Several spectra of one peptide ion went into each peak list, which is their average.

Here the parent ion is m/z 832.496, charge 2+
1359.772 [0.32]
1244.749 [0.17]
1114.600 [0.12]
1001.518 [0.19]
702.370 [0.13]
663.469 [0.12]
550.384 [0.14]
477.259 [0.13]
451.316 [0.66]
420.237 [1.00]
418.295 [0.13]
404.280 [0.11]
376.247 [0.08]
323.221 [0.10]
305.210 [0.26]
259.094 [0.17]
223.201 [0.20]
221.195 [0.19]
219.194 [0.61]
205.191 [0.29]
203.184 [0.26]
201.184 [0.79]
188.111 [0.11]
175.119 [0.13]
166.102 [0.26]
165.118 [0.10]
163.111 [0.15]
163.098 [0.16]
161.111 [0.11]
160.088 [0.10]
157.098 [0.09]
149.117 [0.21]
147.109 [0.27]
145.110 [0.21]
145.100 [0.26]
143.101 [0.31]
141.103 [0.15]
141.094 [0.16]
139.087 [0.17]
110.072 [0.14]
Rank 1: [iTRAQ8plex]-N[Deamidated]GPQLADLVK[iTRAQ8plex]
Confidence: very strong, 99%
Competing matches: none
Theoretical neutral mass: 1662.9766 Da | Bond coverage: 6 of 9 | Residues the ladder does not order: P3-Q4, L5-D7
Marked peaks: 420.237 = b1 | 451.316 = y1 | 305.210 = tag ion | 1001.518 = b7 | 1244.749 = y9 | 550.384 = y2 | 477.259 = b2 | 702.370 = b4 | 663.469 = y3 | 1114.600 = b8

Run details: The material is from Escherichia coli. The peptide ions were fragmented by HCD.